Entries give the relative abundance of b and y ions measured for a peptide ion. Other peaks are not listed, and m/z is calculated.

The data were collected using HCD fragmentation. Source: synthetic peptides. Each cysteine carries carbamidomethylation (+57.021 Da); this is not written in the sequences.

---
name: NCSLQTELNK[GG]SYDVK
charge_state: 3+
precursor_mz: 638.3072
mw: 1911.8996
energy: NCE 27
msms:
  147.113: 35  # y(1)
  246.181: 100  # y(2)
  275.081: 95  # b(2)
  361.208: 20  # y(3)
  362.113: 16  # b(3)
  427.224: 13  # y(6)++
  475.197: 6  # b(4)
  484.246: 23  # y(7)++
  524.271: 27  # y(4)
  540.788: 34  # y(8)++
  603.255: 13  # b(5)
  605.309: 10  # y(9)++
  611.304: 85  # y(5)
  655.833: 54  # y(10)++
  704.303: 8  # b(6)
  719.862: 35  # y(11)++
  776.404: 40  # y(12)++
  819.920: 84  # y(13)++
  833.346: 12  # b(7)
  834.370: 7  # b(13)++
  853.441: 33  # y(6)
  899.936: 14  # y(14)++
  946.430: 4  # b(8)
  967.484: 57  # y(7)
  1060.473: 2  # b(9)
  1080.568: 35  # y(8)
  1209.611: 16  # y(9)
  1310.659: 26  # y(10)
  1438.717: 5  # y(11)

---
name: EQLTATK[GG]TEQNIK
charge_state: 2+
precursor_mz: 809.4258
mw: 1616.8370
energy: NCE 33
msms:
  147.113: 13  # y(1)
  258.108: 100  # b(2)
  260.197: 11  # y(2)
  371.193: 13  # b(3)
  502.298: 18  # y(4)
  631.341: 29  # y(5)
  732.389: 66  # y(6)
  974.527: 38  # y(7)
  1075.574: 80  # y(8)
  1146.611: 87  # y(9)
  1247.659: 70  # y(10)
  1360.743: 39  # y(11)

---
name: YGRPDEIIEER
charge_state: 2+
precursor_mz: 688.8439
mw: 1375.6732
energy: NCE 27
msms:
  175.119: 34  # y(1)
  304.162: 100  # y(2)
  377.193: 40  # b(3)
  578.801: 3  # y(9)++
  589.273: 51  # b(5)
  659.372: 15  # y(5)
  718.315: 12  # b(6)
  788.415: 52  # y(6)
  831.400: 10  # b(7)
  944.484: 17  # b(8)
  1000.495: 64  # y(8)
  1073.526: 94  # b(9)
  1202.569: 28  # b(10)